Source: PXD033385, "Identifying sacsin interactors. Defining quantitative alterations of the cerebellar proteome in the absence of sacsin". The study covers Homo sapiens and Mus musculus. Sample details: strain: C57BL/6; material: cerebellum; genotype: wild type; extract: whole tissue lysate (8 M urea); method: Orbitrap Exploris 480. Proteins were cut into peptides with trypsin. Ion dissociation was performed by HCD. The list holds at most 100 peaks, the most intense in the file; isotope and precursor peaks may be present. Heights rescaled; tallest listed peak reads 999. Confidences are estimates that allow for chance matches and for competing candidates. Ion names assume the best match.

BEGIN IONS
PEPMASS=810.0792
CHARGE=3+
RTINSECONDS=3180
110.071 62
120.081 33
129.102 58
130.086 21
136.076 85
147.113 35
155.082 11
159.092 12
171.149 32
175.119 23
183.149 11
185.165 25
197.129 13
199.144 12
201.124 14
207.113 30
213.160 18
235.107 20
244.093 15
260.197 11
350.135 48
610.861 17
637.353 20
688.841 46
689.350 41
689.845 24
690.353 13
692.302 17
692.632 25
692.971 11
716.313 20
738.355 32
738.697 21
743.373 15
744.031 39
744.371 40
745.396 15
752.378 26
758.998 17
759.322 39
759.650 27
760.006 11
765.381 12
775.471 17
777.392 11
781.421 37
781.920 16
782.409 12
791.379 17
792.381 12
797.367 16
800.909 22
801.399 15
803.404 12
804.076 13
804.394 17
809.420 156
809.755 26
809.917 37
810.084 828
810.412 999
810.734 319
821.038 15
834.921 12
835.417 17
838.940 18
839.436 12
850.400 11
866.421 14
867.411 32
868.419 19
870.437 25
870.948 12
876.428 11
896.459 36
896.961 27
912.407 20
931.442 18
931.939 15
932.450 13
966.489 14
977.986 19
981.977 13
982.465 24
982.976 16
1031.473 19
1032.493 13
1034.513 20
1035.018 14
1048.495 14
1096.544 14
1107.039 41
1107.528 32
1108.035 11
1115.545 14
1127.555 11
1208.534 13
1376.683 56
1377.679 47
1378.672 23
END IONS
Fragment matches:
y1 175.119
y4 637.353
y5 752.378
y6 867.411
y9 1208.534
y17 2+ 1115.545
y17 3+ 744.031
b2 199.144
b10 2+ 610.861
b13 2+ 781.421
b14 2+ 838.940
b15 2+ 896.459
b16 2+ 977.986
b17 2+ 1034.513
b18 2+ 1127.555
y17-NH3 2+ 1107.039
a2 171.149
p-H2O 3+ 804.076
p-NH3 3+ 804.394
p 3+ 810.084
immonium Y 136.076
immonium W 159.092
y17 3+ 13C 744.371
b13 2+ 13C 781.920
p 3+ 13C 810.412
b14 2+ 13C 839.436
y6 13C 868.419
b15 2+ 13C 896.961
b17 2+ 13C 1035.018
Candidates:
- VVPQIRIEREPEDN[+0.9840]DYLWR (confidence 99%)
Mods: deamidation on N14 | Matched intensity: 56% | Bonds covered: 8 of 18 | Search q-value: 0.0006 | Protein: Anion exchange protein (Slc4a4, E9Q8N8) | Organism: Mus musculus